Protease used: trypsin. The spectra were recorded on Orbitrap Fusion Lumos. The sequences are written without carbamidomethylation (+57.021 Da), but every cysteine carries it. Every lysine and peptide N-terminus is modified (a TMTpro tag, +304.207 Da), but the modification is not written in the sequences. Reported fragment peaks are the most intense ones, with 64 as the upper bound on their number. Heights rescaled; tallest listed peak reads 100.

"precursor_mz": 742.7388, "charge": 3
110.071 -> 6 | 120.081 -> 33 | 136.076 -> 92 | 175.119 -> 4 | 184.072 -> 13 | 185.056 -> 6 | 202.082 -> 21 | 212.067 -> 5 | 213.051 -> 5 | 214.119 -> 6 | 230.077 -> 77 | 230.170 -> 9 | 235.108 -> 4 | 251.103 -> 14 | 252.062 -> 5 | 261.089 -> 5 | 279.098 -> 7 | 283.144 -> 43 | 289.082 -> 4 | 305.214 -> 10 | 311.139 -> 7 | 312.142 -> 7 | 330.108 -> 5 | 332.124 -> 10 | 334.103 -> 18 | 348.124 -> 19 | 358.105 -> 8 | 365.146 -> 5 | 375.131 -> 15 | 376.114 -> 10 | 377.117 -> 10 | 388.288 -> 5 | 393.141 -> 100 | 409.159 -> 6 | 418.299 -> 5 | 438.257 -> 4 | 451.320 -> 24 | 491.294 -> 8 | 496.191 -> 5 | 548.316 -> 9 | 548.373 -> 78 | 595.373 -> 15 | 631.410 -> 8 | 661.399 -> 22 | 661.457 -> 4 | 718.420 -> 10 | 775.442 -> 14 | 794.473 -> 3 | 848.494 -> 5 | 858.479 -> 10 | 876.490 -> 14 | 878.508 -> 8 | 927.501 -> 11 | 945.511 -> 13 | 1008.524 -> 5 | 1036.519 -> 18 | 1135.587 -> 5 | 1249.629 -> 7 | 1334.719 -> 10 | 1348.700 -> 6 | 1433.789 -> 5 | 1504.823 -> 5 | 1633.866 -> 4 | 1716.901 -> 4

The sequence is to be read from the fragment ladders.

From precursor m/z 742.7388 and charge 3+, the neutral mass comes to 2225.195 Da.

y series, read from the C-terminus, starting from water plus a proton (19.018):
y1 451.320: +432.302 = K(+304.21)
y2 548.373: +97.053 = P
y3 661.457: +113.084 = L/I
y5 878.508: +217.051 = a gap that may be C(+57.02) + G (this step gives no order)
MH+ exceeds the last y ion by 1347.69, corresponding to residues left unassigned

b ladder (N-terminus first), start = proton (1.007):
b1 491.294: +490.287 = W with the terminal +304.21
b2 548.316: +57.022 = G
b3 661.399: +113.083 = L/I
b4 718.420: +57.021 = G
b5 775.442: +57.022 = G
b6 876.490: +101.048 = T
b7 1036.519: +160.029 = C(+57.02)
b8 1135.587: +99.068 = V
b9 1249.629: +114.042 = N
b10 1348.700: +99.071 = V

Combined: WGLGGTCVNV[gap 217.051]LPK. These steps give only the mass of each gap. L = Leu or Ile.

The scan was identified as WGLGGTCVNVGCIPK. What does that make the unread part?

217.051 Da is GC[Carbamidomethyl], whose residues add up to 217.052.
Whole peptide: calculated 2225.195 Da, measured 2225.195.

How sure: confident
Peak labels:
548.37,y2
451.32,y1
661.40,b3
1036.52,b7
876.49,b6
775.44,b5
718.42,b4
858.48,b6-H2O
305.21,cleaved tag
548.32,b2
491.29,b1
878.51,y5
1249.63,b9
1348.70,b10
1008.52,a7
1135.59,b8
848.49,a6
661.46,y3